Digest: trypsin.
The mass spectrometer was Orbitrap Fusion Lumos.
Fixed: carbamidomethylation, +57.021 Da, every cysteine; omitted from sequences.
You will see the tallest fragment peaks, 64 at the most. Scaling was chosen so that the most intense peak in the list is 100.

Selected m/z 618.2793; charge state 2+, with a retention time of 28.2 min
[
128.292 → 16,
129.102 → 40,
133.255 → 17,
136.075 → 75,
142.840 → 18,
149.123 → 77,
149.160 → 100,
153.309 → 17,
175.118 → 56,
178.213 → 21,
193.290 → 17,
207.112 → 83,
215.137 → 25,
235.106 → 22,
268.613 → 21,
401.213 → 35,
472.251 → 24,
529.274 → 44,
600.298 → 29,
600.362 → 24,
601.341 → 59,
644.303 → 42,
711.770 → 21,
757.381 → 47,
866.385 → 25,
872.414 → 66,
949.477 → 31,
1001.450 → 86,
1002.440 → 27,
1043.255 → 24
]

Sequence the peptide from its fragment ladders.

The neutral mass calculated from the precursor m/z 618.2793 and charge 2+ is 1234.544 Da.

y ions read from the C-terminal end; the starting point is water plus a proton (19.018):
y1 175.118: +156.100 = R
y3 401.213: +226.095 = a gap that could be E + P
y4 529.274: +128.061 = Q
y5 644.303: +115.029 = D
y6 757.381: +113.078 = L/I
y7 872.414: +115.033 = D
y8 1001.450: +129.036 = E
Intact peptide (MH+) less the final y ion: 234.10 = a gap that could be A + Y, or F + S, or H + P

Combined: [gap 234.10]EDLDQ[gap 226.095]R. These steps give only the mass of each gap. Any L could be I.

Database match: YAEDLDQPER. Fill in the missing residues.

- YA: calculated 234.100, observed 234.10
- PE: calculated 226.095, observed 226.095
The peptide's calculated mass is 1234.547 Da.

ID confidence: confident, 99%
Assignments:
Imm-Y: 136.075
y1: 175.118
a2: 207.112
b2: 235.106
y3: 401.213
y4: 529.274
y5: 644.303
y6: 757.381
y7: 872.414
y8: 1001.450